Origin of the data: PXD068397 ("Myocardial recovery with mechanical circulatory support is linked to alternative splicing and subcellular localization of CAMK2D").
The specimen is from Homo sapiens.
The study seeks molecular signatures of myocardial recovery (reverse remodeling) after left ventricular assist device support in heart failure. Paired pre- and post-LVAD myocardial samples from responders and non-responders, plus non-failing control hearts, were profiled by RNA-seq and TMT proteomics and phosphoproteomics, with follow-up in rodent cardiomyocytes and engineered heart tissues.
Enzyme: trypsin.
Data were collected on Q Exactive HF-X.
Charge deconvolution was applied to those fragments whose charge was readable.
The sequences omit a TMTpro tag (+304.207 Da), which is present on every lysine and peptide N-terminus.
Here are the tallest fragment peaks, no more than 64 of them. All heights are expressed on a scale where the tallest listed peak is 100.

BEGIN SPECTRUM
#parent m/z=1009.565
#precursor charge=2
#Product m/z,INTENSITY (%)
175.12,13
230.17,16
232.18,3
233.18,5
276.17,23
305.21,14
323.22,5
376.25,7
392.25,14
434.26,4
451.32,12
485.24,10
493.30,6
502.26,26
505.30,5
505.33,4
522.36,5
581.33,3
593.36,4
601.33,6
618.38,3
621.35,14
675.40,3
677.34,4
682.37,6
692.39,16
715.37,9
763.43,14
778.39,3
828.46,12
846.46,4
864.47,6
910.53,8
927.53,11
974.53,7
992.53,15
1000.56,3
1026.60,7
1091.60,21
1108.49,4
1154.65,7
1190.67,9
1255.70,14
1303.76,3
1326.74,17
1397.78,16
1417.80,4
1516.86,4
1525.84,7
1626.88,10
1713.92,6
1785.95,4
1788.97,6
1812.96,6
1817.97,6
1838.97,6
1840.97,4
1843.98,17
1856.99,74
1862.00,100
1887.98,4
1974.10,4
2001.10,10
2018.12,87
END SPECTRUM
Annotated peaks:
175.12 y1
276.17 y2
502.26 y4
601.33 y5
715.37 y6
828.46 y7
927.53 y8
1026.60 y9
1154.65 y10
1255.70 y11
1326.74 y12
1397.78 y13
1525.84 y14
1626.88 y15
392.25 b1
493.30 b2
621.35 b3
692.39 b4
763.43 b5
864.47 b6
992.53 b7
1091.60 b8
1190.67 b9
1303.76 b10
1417.80 b11
1516.86 b12
485.24 y4-NH3
846.46 b6-H2O
974.53 b7-H2O
593.36 a3
1000.56 precursor-H2O 2+
2018.12 precursor
305.21 tag ion
Top hit: STQAATQVVLNVPETR
How sure: confident
Monoisotopic mass: 2017.1129 Da
Protein's organism: Homo sapiens
Measured neutral mass: 2017.115 Da